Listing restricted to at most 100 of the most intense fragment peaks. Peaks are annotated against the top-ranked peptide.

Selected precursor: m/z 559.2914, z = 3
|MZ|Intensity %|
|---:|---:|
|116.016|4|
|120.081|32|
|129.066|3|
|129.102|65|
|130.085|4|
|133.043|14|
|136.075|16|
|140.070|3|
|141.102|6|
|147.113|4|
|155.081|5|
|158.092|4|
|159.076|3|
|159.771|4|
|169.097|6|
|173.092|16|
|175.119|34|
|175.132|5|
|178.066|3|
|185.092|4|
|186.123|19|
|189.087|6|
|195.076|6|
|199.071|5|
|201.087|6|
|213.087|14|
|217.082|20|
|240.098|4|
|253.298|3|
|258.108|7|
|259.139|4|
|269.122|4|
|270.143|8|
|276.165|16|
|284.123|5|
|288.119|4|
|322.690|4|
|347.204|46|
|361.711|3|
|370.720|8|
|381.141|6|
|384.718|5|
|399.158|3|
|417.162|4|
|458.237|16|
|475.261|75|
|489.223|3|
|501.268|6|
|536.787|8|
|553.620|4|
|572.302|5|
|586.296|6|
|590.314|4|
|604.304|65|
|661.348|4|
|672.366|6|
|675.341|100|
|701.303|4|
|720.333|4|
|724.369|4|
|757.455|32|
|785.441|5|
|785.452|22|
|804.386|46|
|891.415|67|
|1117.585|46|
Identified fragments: y1+ +R (175.119) | y2+ +T (276.165) | y3+ +A (347.204) | y4+ +Q (475.261) | y5+ +E (604.304) | y6+ +A (675.341) | y7+ +E (804.386) | y8+ +S (891.415) | b1+ +[Carbamidomethyl]-T (159.076) | b5+ (672.366) | b6+ +L (785.452) | b8++ +SE (501.268) | b9++ +A (536.787) | y1-NH3+ (158.092) | y2-NH3+ (259.139) | y4-NH3+ (458.237) | y5-H2O+ (586.296) | b2-NH3+ (270.143) | b6-NH3++ (384.718) | a6+ (757.455) | p-NH3+++ (553.620) | internal AT-H2O (155.081) | internal AT (173.092) | internal SE-CO (189.087) | internal SE-H2O (199.071) | internal EA (201.087) | internal SE (217.082) | internal QE-H2O (240.098) | internal QE (258.108) | internal SEA (288.119) | internal SEAE (417.162)
Suggested sequence: [Carbamidomethyl]-TKKQELSEAEQATR
P(correct): 0.80
Next best: another sequence or form (0.20)
Measured neutral mass: 1674.852 Da

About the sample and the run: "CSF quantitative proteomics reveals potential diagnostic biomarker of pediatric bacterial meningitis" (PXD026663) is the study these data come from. The sample under study is from Homo sapiens. The digestion used trypsin. Instrument = Q Exactive. Fragments with a clear isotope pattern were recalculated as singly charged ions.